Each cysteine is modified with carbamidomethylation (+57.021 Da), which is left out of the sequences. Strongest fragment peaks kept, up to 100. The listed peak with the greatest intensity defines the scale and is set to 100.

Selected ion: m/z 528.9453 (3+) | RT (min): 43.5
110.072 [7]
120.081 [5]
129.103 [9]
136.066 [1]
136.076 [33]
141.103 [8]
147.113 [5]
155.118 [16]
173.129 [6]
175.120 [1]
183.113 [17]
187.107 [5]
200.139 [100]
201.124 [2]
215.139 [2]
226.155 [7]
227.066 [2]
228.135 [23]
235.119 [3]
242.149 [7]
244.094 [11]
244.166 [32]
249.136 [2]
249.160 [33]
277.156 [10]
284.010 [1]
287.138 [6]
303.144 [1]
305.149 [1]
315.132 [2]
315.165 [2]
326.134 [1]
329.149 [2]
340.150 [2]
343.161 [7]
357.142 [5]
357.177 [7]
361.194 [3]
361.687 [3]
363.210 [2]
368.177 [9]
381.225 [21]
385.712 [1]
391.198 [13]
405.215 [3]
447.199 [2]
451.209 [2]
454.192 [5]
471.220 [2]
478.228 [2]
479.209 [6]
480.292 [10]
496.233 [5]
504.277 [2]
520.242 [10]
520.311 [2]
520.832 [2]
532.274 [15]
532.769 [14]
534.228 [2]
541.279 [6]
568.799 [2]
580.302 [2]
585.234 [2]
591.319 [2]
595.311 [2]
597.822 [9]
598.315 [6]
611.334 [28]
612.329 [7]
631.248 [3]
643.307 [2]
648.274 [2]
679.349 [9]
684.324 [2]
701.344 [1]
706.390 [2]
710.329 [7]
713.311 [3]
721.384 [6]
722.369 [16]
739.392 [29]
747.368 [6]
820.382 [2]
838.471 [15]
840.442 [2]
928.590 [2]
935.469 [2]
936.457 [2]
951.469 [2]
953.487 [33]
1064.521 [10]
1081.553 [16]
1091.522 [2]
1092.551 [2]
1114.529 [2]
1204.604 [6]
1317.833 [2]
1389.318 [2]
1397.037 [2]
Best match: NIYLQDVQMVHPK (prob. 99%)
Theoretical neutral mass: 1583.8130 Da | Source protein: GLIPR1-like protein 2 (GLIPR1L2, Q4G1C9) | Organism: Homo sapiens | Order not shown by the fragments: N1-I2
What each peak is:
- 147.113: y1
- 244.166: y2
- 381.225: y3
- 480.292: y4
- 611.334: y5
- 739.392: y6
- 953.487: y8
- 1081.553: y9
- 541.279: y9++
- 597.822: y10++
- 679.349: y11++
- 228.135: b2
- 391.198: b3
- 504.277: b4
- 747.368: b6
- 1204.604: b10
- 129.103: y1-H2O
- 226.155: y2-H2O
- 722.369: y6-NH3
- 361.687: y6-NH3++
- 935.469: y8-H2O
- 936.457: y8-NH3
- 1064.521: y9-NH3
- 532.274: y9-H2O++
- 532.769: y9-NH3++
- 200.139: a2
- 235.119: int. HP
- 242.149: int. LQ
- 244.094: int. QD
- 249.160: int. IY-CO
- 277.156: int. IY
- 343.161: int. QDV
- 357.177: int. LQD
- 368.177: int. MVH
- 405.215: int. YLQ
- 471.220: int. QDVQ
- 496.233: int. QMVH
- 520.242: int. YLQD
- 110.072: imm. H
- 136.076: imm. Y

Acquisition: The material is from Homo sapiens. Fragmentation | HCD.